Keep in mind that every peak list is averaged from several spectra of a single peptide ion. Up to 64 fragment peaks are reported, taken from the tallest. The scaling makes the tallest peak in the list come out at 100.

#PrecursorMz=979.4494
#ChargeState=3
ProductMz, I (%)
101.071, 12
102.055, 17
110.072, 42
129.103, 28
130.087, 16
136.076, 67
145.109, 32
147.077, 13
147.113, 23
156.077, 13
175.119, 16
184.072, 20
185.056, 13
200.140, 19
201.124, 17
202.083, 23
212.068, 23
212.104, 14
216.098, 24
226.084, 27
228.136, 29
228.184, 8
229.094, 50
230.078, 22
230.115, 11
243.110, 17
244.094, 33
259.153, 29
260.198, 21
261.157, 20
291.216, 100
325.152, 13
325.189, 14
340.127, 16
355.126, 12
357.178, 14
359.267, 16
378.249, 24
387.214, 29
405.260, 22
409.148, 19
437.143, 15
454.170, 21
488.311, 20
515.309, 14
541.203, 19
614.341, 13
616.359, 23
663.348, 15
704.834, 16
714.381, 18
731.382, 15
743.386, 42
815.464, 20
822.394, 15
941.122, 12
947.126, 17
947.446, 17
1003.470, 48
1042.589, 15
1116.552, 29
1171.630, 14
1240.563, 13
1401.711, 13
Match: (itraq4)-NQINEMEIISNS(ph)VEENHDTHSK(itraq4) (0.50); (itraq4)-NQINEMEIIS(ph)NSVEENHDTHSK(itraq4) (0.45)
Too few site-determining ions to place the modification firmly.
Fragment ions, assuming the first:
| m/z | ion |
|---|---|
| 101.07 | imm Q |
| 102.06 | imm E |
| 110.07 | imm H |
| 145.11 | intact tag |
| 259.15 | b_1 |
| 291.22 | y_1 |
| 357.18 | int INE |
| 378.25 | y_2 |
| 387.21 | b_2 |
| 515.31 | y_3 |
| 614.34 | b_4 |
| 616.36 | y_4 |
| 704.83 | y_11-H3PO4^2 |
| 731.38 | y_5 |
| 743.39 | b_5 |
| 1003.47 | b_7 |
| 1116.55 | b_8 |
| 1240.56 | y_9 |

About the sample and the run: This one is from Plasmodium falciparum. Fragmentation type: HCD.